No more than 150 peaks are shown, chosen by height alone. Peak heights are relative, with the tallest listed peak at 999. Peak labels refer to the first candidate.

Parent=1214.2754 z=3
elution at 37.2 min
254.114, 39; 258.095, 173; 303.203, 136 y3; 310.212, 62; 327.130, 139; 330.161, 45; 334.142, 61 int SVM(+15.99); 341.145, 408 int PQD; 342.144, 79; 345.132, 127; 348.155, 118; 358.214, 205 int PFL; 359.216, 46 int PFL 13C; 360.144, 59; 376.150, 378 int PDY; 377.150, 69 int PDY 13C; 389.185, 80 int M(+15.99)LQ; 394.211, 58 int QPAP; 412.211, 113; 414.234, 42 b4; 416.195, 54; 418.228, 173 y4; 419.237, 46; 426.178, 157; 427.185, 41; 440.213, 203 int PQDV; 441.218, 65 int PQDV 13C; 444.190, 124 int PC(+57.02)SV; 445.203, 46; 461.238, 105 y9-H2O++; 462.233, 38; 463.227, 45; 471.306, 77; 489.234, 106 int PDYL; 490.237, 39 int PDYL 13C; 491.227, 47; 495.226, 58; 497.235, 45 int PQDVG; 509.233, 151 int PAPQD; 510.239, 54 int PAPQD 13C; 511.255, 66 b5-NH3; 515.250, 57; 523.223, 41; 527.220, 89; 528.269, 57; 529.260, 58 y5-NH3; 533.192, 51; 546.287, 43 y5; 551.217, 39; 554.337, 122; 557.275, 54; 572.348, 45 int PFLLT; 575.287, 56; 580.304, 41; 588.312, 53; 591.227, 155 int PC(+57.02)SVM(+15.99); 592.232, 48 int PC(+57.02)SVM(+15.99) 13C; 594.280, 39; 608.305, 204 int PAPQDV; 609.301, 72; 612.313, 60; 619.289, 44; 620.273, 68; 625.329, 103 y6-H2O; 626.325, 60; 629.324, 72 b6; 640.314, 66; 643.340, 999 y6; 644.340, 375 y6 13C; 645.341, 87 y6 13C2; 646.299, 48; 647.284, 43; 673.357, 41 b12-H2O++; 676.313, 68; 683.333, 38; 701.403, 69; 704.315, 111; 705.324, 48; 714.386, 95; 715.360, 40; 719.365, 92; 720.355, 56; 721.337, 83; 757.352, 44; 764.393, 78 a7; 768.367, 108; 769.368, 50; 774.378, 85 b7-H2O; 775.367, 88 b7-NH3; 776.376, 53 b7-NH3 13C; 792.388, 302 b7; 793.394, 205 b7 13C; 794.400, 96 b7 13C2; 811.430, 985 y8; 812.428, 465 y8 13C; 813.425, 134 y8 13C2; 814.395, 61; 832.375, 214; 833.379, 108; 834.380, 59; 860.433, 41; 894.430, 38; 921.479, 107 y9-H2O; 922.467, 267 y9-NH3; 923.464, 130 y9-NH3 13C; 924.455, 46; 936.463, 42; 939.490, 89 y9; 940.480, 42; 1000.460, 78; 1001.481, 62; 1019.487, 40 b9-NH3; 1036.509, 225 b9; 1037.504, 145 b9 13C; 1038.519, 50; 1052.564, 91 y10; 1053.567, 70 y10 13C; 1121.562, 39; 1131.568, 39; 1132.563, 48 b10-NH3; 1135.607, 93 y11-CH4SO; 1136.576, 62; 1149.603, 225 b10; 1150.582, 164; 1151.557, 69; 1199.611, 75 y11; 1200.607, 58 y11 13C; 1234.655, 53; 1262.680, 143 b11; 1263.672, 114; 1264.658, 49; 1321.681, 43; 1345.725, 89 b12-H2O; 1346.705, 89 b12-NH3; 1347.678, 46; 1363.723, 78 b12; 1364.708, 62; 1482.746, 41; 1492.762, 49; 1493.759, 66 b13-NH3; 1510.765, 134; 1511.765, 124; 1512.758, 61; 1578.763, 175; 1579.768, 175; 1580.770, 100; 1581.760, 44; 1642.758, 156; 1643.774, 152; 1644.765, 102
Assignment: KLGDNTYPFLLTFPDYLPC(+57.02)SVM(+15.99)LQPAPQDVGK
Confidence: 99%
Modifications: carbamidomethylation on C19 and oxidation on M22 | Calculated mass: 3639.7993 Da | Share of listed intensity explained: 59% | Protein's organism: Mus musculus | Observed mass: 3639.804 Da

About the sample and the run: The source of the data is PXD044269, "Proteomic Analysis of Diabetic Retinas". Derived from Mus musculus. Sample details: strain: C57BL/6J; material: retina; extract: global proteome (no glycan enrichment). Proteolytic enzyme: trypsin. Source instrument: LTQ Orbitrap Velos.